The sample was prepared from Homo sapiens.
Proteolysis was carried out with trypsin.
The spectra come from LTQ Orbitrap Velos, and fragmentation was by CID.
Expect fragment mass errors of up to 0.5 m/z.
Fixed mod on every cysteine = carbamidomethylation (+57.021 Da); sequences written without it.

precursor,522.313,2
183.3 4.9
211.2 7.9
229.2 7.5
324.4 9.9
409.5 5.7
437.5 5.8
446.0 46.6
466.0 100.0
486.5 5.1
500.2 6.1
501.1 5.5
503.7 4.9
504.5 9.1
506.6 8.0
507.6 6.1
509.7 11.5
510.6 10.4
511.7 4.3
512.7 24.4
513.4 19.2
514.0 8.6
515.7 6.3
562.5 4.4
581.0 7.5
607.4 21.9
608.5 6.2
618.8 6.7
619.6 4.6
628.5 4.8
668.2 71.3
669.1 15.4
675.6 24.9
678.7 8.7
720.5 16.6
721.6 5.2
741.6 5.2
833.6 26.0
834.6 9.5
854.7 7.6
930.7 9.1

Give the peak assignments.
| m/z | ion |
|---|---|
| 607.4 | y5 |
| 720.5 | y6 +I |
| 833.6 | y7 +L |
| 930.7 | y8 +P |
| 466.0 | y8^2 |
| 211.2 | b2 +LP |
| 324.4 | b3 +L |
| 437.5 | b4 +I |
| 183.3 | a2 |
| 409.5 | a4 |
| 513.4 | p-H2O^2 |
| 608.5 | y5+i |
| 721.6 | y6+i |
| 834.6 | y7+i |

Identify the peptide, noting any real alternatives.
1) LPLISGFYK[+6.0201] (almost certain)

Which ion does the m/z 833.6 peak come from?
The peak at m/z 833.6 belongs to y7, i.e. the last 7 residues (LISGFYK), charge 1+.

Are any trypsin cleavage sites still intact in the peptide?
No.

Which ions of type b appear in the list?
b2, b3 and b4.

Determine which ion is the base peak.
The peak at m/z 466.0 is y8^2: the last 8 residues (PLISGFYK), charge 2+.